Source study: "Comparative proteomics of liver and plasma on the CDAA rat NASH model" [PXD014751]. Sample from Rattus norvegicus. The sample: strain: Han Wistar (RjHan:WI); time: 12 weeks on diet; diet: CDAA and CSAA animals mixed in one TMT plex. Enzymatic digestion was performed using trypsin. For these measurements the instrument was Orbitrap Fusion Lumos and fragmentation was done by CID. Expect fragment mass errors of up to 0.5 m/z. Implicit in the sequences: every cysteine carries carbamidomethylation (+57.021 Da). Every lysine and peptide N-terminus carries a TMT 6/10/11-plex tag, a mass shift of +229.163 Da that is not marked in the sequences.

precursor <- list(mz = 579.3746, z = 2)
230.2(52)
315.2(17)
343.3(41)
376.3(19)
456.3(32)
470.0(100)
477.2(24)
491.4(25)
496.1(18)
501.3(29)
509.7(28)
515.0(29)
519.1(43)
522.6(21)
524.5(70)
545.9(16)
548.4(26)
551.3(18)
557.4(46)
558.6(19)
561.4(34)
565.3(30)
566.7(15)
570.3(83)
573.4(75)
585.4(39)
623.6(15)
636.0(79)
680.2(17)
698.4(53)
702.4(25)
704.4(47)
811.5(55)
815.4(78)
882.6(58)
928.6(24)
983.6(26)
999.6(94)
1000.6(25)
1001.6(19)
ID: LIEILATR
Confidence: 99%
Formula: C50[13C]4H97N12[15N]O14 | Calculated mass: 1156.7382 Da | Precursor mass error: -3.1 ppm | Backbone bonds with an ion: 7 of 7 | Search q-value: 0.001 | Specificity: one end was not made by the enzyme
Annotated peaks:
230.2(52) n/a
315.2(17) a1
343.3(41) b1
376.3(19) n/a
456.3(32) b2
470.0(100) n/a
477.2(24) n/a
491.4(25) n/a
496.1(18) n/a
501.3(29) n/a
509.7(28) n/a
515.0(29) n/a
519.1(43) n/a
522.6(21) n/a
524.5(70) n/a
545.9(16) n/a
548.4(26) n/a
551.3(18) n/a
557.4(46) a3
558.6(19) n/a
561.4(34) n/a
565.3(30) n/a
566.7(15) n/a
570.3(83) p-H2O²⁺
573.4(75) y5
585.4(39) b3
623.6(15) n/a
636.0(79) n/a
680.2(17) n/a
698.4(53) b4
702.4(25) y6
704.4(47) n/a
811.5(55) b5
815.4(78) y7
882.6(58) b6
928.6(24) n/a
983.6(26) b7
999.6(94) n/a
1000.6(25) n/a
1001.6(19) n/a